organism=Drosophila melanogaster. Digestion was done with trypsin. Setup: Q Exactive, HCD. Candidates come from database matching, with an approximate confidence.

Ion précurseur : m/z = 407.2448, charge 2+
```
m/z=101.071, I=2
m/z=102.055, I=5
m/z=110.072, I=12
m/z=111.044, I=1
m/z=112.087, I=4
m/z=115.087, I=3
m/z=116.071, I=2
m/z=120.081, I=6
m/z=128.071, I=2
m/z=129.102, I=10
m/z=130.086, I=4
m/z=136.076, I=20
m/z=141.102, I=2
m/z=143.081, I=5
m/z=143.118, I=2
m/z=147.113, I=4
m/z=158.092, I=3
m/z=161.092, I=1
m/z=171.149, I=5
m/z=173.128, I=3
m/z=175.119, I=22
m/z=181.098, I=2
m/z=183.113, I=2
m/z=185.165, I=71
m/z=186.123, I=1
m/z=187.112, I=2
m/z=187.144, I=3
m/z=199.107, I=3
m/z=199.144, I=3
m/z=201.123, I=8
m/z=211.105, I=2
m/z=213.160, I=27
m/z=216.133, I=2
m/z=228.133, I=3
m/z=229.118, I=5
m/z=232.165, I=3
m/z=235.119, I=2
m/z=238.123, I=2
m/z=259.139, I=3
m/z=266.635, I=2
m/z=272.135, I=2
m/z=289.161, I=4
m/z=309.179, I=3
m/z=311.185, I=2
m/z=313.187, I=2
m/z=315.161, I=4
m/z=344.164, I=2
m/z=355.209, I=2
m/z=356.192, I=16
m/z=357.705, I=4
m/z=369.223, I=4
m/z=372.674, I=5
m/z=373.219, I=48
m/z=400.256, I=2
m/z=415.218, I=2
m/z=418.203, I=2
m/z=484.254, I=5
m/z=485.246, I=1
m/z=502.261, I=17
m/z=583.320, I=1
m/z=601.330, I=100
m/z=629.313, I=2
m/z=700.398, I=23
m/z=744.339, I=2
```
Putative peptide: IVVEPTR, probability 0.99
Elemental formula: C36H64N10O11 | Intensity explained: 72% | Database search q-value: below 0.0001 | Source protein: JIL-1 anchoring and stabilizing protein, isoform A (Jasper, Q9VAA9) | Protein positions: 289-295 | Organism: Drosophila melanogaster | Measured neutral mass: 812.475 Da
Marked peaks: {"y(5)": 601.330, "a(2)": 185.165, "y(3)": 373.219, "b(2)": 213.160, "y(6)": 700.398, "y(1)": 175.119, "y(4)": 502.261, "y(3)-NH3": 356.192, "int(VE-CO)": 201.123, "int(VE)": 229.118, "y(4)-H2O": 484.254, "int(VV-CO)": 171.149, "imm. E": 102.055, "imm. R-NH3": 112.087, "y(2)-NH3": 259.139, "int(PT)": 199.107, "y(1)-NH3": 158.092, "int(VV)": 199.144, "y(3)-H2O": 355.209, "int(PT-H2O)": 181.098, "int(VE-H2O)": 211.105, "y(5)-H2O": 583.320}